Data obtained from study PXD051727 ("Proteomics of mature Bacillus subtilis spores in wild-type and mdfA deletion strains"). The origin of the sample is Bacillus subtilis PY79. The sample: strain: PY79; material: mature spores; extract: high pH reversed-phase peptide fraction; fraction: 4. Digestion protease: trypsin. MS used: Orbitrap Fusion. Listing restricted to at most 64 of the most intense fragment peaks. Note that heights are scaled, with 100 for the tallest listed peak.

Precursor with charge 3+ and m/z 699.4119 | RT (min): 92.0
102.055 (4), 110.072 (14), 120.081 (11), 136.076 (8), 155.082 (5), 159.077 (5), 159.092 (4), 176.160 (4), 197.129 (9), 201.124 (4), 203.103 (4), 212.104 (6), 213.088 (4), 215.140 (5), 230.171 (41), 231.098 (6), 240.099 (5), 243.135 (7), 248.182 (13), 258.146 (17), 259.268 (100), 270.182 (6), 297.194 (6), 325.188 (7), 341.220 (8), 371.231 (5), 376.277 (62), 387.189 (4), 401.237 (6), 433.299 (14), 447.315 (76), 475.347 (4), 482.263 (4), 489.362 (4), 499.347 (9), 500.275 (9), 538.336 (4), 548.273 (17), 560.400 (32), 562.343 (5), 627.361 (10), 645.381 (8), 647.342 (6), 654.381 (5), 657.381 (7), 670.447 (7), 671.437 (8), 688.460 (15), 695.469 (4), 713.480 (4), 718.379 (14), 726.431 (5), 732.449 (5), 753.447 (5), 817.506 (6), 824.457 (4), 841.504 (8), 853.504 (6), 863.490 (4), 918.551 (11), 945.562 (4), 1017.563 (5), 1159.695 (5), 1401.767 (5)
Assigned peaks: imm. E 102.055 | b2 159.077 | internal-GPG 212.104 | cleaved tag 230.171 | b3 258.146 | internal-GVI 270.182 | internal-IGPG 325.188 | b4 371.231 | y1 376.277 | y2 447.315 | b5-18 482.263 | b5 500.275 | y3 560.400 | y4-18 670.447 | y4-17 671.437 | y4 688.460 | y5 817.506 | b9 824.457 | y6 918.551 | y9 1159.695
Candidate peptides: {"TGVIEIGPGIGALTEQLAK(tmt)": "99%"}
Modified residues: a TMT 6/10/11-plex tag on K19; Formula: C91[13C]4H163N22[15N]O29; Mass error: +2.2 ppm; Explained intensity: 46%; Bonds covered: 12 of 18; Taxon: Bacillus subtilis